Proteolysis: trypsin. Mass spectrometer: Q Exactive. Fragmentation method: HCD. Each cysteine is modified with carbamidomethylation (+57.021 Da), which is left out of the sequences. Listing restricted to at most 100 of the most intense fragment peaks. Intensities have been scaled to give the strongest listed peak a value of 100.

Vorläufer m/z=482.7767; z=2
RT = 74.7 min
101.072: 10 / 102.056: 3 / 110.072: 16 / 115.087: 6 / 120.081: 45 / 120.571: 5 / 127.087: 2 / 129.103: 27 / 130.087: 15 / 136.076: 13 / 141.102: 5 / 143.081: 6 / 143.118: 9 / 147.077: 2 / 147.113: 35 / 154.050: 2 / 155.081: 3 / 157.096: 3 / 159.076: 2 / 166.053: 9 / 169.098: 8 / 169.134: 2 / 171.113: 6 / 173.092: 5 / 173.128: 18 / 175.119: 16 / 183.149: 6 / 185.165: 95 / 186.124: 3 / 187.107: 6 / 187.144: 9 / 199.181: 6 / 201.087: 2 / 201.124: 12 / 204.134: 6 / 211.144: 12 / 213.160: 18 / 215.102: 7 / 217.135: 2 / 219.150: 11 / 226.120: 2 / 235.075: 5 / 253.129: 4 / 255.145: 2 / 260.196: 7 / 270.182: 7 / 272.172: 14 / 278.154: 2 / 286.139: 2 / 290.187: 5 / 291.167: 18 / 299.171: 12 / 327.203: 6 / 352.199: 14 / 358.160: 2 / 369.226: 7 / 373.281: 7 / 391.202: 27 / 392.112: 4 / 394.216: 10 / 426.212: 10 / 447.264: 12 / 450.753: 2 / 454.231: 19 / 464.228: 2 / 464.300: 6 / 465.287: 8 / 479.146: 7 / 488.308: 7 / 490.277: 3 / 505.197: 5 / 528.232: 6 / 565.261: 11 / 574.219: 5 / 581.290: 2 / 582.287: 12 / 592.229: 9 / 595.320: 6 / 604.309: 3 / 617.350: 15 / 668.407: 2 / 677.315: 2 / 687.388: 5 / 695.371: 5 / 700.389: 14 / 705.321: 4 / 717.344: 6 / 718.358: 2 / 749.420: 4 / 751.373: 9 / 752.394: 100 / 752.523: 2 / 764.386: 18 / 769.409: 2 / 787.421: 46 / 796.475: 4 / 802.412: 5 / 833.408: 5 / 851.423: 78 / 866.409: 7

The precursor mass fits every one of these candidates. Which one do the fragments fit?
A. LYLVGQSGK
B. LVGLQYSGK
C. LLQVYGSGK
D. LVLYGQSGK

It's B: LVGLQYSGK.

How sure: 0.99
Peak identities: [(752.394, "y7"), (185.165, "a2"), (147.113, "y1"), (129.103, "y1-H2O"), (454.231, "y4"), (213.160, "b2"), (291.167, "y3"), (130.087, "y1-NH3"), (136.076, "imm. Y"), (299.171, "int. GLQ"), (582.287, "y5"), (565.261, "y5-NH3"), (101.072, "imm. Q"), (270.182, "b3"), (187.107, "y2-NH3"), (204.134, "y2"), (695.371, "y6"), (186.124, "y2-H2O")]